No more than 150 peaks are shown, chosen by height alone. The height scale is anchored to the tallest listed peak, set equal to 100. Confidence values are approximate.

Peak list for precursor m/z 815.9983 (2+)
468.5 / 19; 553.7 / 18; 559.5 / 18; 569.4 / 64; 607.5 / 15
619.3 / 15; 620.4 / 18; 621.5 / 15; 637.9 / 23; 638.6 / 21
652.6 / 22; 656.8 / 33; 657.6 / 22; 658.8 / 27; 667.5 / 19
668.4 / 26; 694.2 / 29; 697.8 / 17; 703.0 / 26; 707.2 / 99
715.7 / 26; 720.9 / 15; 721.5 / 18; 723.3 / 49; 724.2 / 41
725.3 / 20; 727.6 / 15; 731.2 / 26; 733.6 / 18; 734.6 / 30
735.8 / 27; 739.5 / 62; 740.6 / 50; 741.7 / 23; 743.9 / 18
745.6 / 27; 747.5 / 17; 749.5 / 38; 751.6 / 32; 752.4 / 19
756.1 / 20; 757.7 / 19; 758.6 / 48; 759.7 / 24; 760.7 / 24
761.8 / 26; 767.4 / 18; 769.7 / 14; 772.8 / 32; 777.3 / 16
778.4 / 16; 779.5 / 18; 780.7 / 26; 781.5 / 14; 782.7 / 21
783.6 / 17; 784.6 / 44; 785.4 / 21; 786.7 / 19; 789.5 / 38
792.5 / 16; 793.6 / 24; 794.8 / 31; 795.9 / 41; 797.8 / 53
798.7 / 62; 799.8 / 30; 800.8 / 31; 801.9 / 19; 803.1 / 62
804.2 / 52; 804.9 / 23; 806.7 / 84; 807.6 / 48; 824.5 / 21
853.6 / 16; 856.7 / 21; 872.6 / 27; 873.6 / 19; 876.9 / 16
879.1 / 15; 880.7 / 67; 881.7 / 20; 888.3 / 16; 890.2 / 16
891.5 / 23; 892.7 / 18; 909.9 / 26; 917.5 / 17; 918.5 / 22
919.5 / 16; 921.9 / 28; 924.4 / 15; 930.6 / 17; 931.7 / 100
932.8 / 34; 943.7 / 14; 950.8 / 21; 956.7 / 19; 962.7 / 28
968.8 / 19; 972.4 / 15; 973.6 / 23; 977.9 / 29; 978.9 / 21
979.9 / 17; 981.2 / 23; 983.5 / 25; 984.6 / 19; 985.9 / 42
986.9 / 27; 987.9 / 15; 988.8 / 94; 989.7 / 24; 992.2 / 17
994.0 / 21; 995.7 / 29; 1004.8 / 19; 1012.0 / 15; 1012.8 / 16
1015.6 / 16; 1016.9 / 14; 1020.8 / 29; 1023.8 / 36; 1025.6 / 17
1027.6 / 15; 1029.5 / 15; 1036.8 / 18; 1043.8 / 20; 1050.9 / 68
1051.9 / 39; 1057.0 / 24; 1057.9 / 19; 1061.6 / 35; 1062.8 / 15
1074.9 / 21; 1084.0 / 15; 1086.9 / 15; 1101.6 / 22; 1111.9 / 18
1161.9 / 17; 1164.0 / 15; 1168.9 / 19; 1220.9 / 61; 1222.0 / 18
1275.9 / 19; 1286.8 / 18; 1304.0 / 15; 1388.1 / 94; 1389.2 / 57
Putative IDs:
#1 ALIIGLGIGHESLLPK	near certain, 99%
Modifications: none
Intensity explained: 14%
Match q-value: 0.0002
Measured neutral mass: 1629.982 Da
Residues whose order the peaks leave open: A1-I4, G9-E11, P15-K16
Ion assignments:
1388.1  b14
1050.9  y10
880.7  y8
1220.9  y12
1389.2  b14 13C
1051.9  y10 13C
751.6  b8
638.6  b7
1074.9  b11
881.7  y8 13C
752.4  b8 13C
468.5  b5
1222.0  y12 13C
1161.9  b12
1164.0  y11

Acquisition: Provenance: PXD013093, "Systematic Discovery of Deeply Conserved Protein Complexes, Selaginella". Biological source: Selaginella moellendorffii. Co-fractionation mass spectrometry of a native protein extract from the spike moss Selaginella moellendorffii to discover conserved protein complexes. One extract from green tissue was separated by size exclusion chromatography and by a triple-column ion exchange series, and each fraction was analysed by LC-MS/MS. Sample details: run type: fraction series; material: green tissue; extract: native protein extract, size exclusion chromatography; fraction: SEC fraction 12. The enzyme used for digestion was trypsin. The experiment used Orbitrap Fusion Lumos as its mass spectrometer. The fragment scans are low resolution (about ±0.5 m/z).